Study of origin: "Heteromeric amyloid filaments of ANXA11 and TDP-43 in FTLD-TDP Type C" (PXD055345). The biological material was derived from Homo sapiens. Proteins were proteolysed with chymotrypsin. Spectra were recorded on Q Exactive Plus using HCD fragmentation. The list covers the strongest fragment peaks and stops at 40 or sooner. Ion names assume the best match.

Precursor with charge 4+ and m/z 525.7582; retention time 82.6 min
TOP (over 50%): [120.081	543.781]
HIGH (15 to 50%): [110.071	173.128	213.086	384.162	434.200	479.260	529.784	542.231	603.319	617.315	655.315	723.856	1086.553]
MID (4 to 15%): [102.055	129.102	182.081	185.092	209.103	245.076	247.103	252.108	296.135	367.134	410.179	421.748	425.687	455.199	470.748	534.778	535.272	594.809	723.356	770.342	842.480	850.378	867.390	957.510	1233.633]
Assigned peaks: 102.055 imm(E) | 110.071 imm(H) | 120.081 imm(F) | 185.092 int. PD-CO | 209.103 int. AH | 213.086 int. PD | 245.076 int. ED | 247.103 y2 | 252.108 int. HN | 296.135 int. SAH | 367.134 y3-NH3 | 384.162 y3 | 410.179 int. SAHN | 421.748 b7(2+) | 425.687 y8-NH3(2+) | 434.200 y8(2+) | 455.199 y4 | 470.748 b8-NH3(2+) | 479.260 b8(2+) | 534.778 b9-H2O(2+) | 535.272 b9-NH3(2+) | 542.231 y5 | 543.781 b9(2+) | 617.315 b10(2+) | 655.315 y6 | 723.356 b12(2+) | 723.856 b12(2+) iso1 | 770.342 y7 | 842.480 b7 | 867.390 y8 | 957.510 b8 | 1086.553 b9 | 1233.633 b10
Likeliest peptide: KLRFPAEDEFPDLSAHNN (firm, 99%)
Mods: none | Molecular formula: C93H138N26O30 | Theoretical neutral mass: 2099.0072 Da | Share of listed intensity explained: 86% | Cleavages seen: 10 of 17 | Source protein: Creatine kinase B-type (CKB, P12277) | Residues: 11-28 | Residues the ladder does not order: K1-E7